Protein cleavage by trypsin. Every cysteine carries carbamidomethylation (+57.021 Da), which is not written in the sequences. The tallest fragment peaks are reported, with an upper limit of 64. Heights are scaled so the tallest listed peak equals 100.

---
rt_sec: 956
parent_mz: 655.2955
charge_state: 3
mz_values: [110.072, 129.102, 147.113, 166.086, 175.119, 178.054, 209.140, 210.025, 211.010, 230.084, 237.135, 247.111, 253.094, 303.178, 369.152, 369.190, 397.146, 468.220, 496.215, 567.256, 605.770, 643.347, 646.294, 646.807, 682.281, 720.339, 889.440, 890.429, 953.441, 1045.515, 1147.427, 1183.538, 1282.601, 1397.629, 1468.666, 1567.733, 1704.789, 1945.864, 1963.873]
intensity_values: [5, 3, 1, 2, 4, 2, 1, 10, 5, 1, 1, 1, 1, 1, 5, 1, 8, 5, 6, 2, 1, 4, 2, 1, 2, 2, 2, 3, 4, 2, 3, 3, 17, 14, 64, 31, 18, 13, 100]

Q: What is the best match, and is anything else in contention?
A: SGDHVADVTESEGYRGER [near certain, 99%]

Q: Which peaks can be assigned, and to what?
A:
mz,ion
175.12,y1
369.19,y6++
953.44,y8
1183.54,y10
1282.60,y11
1397.63,y12
1468.67,y13
1567.73,y14
1704.79,y15
397.15,b4
496.22,b5
567.26,b6
682.28,b7
720.34,y6-NH3
468.22,y8-H2O++
369.15,a4
1963.87,precursor
209.14,HV-CO internal
237.14,HV internal
253.09,DH internal
110.07,H immonium

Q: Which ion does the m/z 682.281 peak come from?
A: Ion: b7. m/z: 682.281. Corresponds to the first 7 residues (SGDHVAD), charge 1+.

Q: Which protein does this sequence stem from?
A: CsbD family protein (ACA1_062070, L8GWT9), residues 61 to 78.